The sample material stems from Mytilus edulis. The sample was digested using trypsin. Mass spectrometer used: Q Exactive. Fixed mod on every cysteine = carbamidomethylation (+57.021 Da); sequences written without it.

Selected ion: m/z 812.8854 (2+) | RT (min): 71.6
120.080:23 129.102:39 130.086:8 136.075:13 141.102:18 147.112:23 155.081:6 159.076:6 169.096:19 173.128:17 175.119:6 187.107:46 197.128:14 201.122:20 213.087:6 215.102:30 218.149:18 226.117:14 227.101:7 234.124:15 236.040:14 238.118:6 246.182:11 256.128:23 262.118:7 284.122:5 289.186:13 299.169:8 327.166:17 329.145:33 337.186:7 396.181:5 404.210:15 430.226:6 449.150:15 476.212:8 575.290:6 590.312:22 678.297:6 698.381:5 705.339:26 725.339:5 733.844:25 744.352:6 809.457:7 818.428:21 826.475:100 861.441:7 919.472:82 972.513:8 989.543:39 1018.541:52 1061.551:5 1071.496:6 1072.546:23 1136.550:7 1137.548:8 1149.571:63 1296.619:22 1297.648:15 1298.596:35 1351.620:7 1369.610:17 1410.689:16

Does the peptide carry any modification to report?
No.

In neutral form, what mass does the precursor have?
Computed: 1623.756 Da. Method: (m/z − 1.00728) × 2.

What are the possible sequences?
DVNFCYPTRPEVK
Confidence: 90%

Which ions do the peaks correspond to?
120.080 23 imm. F
129.102 39 y1-H2O+
130.086 8 y1-NH3+
136.075 13 imm. Y
141.102 18 ?
147.112 23 y1+
155.081 6 ?
159.076 6 ?
169.096 19 ?
173.128 17 ?
175.119 6 ?
187.107 46 a2+
197.128 14 ?
201.122 20 ?
213.087 6 ?
215.102 30 b2+
218.149 18 ?
226.117 14 ?
227.101 7 ?
234.124 15 ?
236.040 14 ?
238.118 6 ?
246.182 11 y2+
256.128 23 ?
262.118 7 ?
284.122 5 ?
289.186 13 ?
299.169 8 ?
327.166 17 ?
329.145 33 b3+
337.186 7 ?
396.181 5 ?
404.210 15 ?
430.226 6 ?
449.150 15 ?
476.212 8 b4+
575.290 6 y9++
590.312 22 ?
678.297 6 ?
698.381 5 ?
705.339 26 ?
725.339 5 ?
733.844 25 ?
744.352 6 ?
809.457 7 y7-NH3+
818.428 21 ?
826.475 100 y7+
861.441 7 ?
919.472 82 ?
972.513 8 y8-NH3+
989.543 39 y8+
1018.541 52 ?
1061.551 5 ?
1071.496 6 ?
1072.546 23 ?
1136.550 7 ?
1137.548 8 ?
1149.571 63 y9+
1296.619 22 y10+
1297.648 15 ?
1298.596 35 ?
1351.620 7 ?
1369.610 17 ?
1410.689 16 y11+